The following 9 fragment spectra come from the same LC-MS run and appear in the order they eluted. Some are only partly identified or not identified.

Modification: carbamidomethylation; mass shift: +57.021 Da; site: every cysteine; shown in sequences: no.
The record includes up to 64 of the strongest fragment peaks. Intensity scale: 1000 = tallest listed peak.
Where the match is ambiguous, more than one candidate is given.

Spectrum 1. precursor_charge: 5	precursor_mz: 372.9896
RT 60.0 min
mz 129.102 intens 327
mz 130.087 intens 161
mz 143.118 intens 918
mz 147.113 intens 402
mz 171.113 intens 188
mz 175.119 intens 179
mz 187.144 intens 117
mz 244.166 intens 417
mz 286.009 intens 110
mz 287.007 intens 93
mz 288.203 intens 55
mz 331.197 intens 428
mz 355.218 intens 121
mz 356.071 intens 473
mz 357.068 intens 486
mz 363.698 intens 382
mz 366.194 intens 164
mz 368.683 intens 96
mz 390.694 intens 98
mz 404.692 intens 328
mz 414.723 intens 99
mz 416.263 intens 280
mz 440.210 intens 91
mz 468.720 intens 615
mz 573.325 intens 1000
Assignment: AEHGYIHAGPPGAGHYVK
Probability correct: 90%
Bonds covered: 6 of 17
Peaks accounted for:
468.720 → b9^2
147.113 → y1
404.692 → b7^2
129.102 → y1-H2O
366.194 → y7^2
130.087 → y1-NH3
414.723 → y8^2
440.210 → b8^2

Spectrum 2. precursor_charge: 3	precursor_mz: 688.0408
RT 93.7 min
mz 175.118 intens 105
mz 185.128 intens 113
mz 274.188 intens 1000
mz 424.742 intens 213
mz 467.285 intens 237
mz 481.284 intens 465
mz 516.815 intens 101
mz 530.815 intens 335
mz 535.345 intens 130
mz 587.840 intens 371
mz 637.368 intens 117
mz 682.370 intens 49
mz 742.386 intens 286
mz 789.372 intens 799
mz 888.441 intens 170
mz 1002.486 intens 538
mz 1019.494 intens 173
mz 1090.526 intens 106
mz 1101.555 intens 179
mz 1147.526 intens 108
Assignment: RIKHPSEIVNVGDEVDVR
Probability correct: 90%
Bonds covered: 8 of 17
Peaks accounted for:
274.188 → y2
789.372 → y7
1002.486 → y9
481.284 → b8^2
587.840 → b10^2
530.815 → b9^2
424.742 → b7^2
1101.555 → y10
888.441 → y8
535.345 → b4
637.368 → b11^2
175.118 → y1
682.370 → prec-NH3^3

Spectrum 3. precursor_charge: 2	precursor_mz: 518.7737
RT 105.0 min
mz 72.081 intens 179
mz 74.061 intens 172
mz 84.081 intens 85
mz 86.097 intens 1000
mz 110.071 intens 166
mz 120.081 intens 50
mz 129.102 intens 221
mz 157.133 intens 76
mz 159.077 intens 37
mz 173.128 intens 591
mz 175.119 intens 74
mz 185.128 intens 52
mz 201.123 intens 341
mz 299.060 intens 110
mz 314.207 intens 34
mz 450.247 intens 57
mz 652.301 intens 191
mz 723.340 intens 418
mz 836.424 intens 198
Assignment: SLIASDQFR
Probability correct: 99%
Bonds covered: 5 of 8
Peaks accounted for:
86.097 → imm L/I
173.128 → a2
723.340 → y6
201.123 → b2
836.424 → y7
652.301 → y5
157.133 → internal IA-CO
175.119 → y1
450.247 → y3
185.128 → internal IA
120.081 → imm F
159.077 → internal AS
314.207 → b3

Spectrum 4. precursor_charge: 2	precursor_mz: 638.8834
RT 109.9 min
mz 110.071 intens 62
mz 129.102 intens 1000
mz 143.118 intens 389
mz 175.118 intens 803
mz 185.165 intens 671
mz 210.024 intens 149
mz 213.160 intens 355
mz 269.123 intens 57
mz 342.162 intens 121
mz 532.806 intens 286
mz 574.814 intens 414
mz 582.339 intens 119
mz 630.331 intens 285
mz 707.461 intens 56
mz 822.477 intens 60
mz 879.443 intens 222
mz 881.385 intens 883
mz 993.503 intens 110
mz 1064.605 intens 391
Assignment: LVELDKYIKR
Probability correct: 99%
Bonds covered: 5 of 9
Peaks accounted for:
175.118 → y1
185.165 → a2
1064.605 → y8
213.160 → b2
532.806 → y8^2
582.339 → y9^2
822.477 → y6
707.461 → y5

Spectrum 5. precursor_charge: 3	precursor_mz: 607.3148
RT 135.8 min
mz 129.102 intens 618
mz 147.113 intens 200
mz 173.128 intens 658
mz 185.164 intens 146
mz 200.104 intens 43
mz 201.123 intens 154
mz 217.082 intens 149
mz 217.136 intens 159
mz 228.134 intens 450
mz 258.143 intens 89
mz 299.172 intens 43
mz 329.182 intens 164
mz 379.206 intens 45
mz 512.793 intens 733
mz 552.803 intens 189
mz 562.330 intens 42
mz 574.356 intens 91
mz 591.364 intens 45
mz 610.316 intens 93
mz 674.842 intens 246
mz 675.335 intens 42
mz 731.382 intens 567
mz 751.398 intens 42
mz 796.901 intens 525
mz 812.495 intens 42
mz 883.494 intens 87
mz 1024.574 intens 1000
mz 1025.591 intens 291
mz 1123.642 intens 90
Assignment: AGVMLEDGPAKFTDIQK
Probability correct: 90%
Bonds covered: 7 of 16
Peaks accounted for:
129.102 → y1-H2O
731.382 → y13^2
796.901 → y14^2
228.134 → b3
674.842 → y12^2
147.113 → y1
552.803 → y10^2
610.316 → y11^2
258.143 → y2-NH3
751.398 → y6
Looks chimeric with: SIQAQGIVPDIEVRPAK [z=3] - b2 201.123, b3 329.182, y7 812.495, y9 1024.574, y10 1123.642

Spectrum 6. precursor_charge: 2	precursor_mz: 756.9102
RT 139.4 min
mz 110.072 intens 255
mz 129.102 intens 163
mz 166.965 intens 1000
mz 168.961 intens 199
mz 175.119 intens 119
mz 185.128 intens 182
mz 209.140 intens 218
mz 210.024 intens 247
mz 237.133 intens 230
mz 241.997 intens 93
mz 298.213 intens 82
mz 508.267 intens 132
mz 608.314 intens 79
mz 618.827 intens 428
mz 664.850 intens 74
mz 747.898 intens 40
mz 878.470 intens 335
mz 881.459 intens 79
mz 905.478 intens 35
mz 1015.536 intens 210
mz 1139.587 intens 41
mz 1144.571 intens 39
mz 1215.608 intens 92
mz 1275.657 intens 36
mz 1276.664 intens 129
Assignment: ALLAEHGFIEVASR
Probability correct: 90%
Bonds covered: 6 of 13
Peaks accounted for:
878.470 → y8
110.072 → imm H
1015.536 → y9
185.128 → b2
508.267 → y9^2
175.119 → y1
1215.608 → y11
298.213 → b3
608.314 → y11^2
664.850 → y12^2
747.898 → prec-H2O^2
1144.571 → y10

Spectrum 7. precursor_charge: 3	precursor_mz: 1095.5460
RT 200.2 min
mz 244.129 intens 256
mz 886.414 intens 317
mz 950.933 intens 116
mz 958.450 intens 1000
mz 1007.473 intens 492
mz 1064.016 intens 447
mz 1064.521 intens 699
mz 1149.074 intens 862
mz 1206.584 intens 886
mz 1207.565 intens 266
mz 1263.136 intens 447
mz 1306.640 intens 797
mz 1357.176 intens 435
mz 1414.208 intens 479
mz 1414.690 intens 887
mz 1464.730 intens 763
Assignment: GVSLTNTSIDGLLLEGGQVSFTHPYNQSGHR
Probability correct: 90%
Bonds covered: 13 of 30
Peaks accounted for:
958.450 → y8
1206.584 → y22^2
1149.074 → y21^2
1306.640 → y24^2
1464.730 → y27^2
1064.521 → y19^2 isotope
1007.473 → y18^2
1414.208 → y26^2
1263.136 → y23^2
1064.016 → y19^2
1357.176 → y25^2
886.414 → y16^2
244.129 → b3
950.933 → y17^2

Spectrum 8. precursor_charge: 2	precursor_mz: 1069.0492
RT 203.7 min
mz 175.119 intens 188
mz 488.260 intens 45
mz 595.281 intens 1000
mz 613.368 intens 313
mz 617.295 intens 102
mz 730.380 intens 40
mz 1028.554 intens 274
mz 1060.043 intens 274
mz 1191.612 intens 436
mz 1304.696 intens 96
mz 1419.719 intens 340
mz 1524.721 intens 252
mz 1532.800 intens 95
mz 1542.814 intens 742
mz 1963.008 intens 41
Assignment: ITRIEPSLEAAFVDFGSER
Probability correct: 60%
Lower-ranked matches: another sequence or form, 40%
Peaks accounted for:
595.281 → y5
1542.814 → b14
613.368 → b5
1060.043 → prec-H2O^2
1524.721 → y14
175.119 → y1
1963.008 → b18

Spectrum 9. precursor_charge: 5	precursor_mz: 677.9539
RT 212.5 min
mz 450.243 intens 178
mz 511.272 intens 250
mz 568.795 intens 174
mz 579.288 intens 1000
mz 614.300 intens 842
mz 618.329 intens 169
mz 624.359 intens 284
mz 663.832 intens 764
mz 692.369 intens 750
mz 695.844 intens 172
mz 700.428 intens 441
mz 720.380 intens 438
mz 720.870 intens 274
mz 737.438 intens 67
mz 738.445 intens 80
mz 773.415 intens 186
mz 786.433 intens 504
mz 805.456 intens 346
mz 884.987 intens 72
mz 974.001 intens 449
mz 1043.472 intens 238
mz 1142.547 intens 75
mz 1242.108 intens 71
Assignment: ELFVRHDAVCVLPYDPARDEVVLIEQFR
Probability correct: 90%
Bonds covered: 8 of 27
Peaks accounted for:
579.288 → y4
614.300 → b10^2
663.832 → b11^2
692.369 → y5
786.433 → y13^2
974.001 → y16^2
720.380 → b12^2
805.456 → y6
450.243 → y3

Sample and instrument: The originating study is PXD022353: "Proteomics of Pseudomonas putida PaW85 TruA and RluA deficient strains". The material is from Pseudomonas putida KT2440. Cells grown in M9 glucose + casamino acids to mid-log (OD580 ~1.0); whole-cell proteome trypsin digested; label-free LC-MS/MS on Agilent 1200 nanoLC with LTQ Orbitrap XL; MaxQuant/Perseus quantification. Protein digestion was performed with trypsin. The data come from LTQ Orbitrap XL.